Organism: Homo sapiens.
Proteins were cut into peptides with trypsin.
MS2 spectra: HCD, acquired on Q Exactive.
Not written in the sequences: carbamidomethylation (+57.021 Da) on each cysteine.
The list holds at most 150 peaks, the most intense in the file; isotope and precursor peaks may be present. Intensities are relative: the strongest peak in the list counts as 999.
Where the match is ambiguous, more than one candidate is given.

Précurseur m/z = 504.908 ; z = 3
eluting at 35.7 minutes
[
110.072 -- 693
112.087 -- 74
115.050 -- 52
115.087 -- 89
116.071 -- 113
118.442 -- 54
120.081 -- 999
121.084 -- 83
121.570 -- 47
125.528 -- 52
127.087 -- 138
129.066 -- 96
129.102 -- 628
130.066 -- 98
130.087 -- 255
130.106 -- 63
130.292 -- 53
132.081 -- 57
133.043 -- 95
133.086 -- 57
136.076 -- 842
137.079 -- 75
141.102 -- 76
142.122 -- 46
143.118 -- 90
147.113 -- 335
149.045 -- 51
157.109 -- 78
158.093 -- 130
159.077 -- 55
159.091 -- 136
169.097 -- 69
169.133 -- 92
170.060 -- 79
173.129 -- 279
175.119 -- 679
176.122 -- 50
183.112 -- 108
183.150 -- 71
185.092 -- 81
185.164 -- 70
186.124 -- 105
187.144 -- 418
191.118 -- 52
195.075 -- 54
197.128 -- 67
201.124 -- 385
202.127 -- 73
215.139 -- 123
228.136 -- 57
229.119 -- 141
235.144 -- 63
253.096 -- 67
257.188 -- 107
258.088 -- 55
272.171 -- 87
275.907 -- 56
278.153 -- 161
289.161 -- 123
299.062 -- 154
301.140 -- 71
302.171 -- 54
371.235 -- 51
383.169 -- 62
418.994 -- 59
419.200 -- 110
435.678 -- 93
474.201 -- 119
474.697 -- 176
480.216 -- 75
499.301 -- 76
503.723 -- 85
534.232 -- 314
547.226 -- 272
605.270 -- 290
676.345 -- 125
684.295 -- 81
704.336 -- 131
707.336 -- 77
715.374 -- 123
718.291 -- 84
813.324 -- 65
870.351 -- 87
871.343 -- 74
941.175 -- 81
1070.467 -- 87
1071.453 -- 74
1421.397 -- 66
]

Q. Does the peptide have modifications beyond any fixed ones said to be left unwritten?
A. Nope.

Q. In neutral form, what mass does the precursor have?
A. 1511.702 Da, which is the difference m/z − 1.00728 multiplied by 3.

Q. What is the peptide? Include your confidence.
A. VETISLGEHPCDR
P(correct): 99%

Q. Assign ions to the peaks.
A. 110.072 = H immonium; 112.087 = R-NH3 immonium; 133.043 = C(cam) immonium; 157.109 = y1-H2O; 158.093 = y1-NH3; 175.119 = y1; 176.122 = y1 M+1; 201.124 = a2; 202.127 = a2 M+1; 229.119 = b2; 302.171 = a3; 435.678 = y7 2+; 547.226 = y4; 684.295 = y5; 707.336 = y12 2+; 813.324 = y6; 870.351 = y7; 1070.467 = y9

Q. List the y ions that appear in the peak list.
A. y1, y4, y5, y6, y7, y9 and y12.

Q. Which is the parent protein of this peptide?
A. Protein ECT2 (ECT2, Q9H8V3), residues 676 to 688.

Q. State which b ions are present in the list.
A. b2.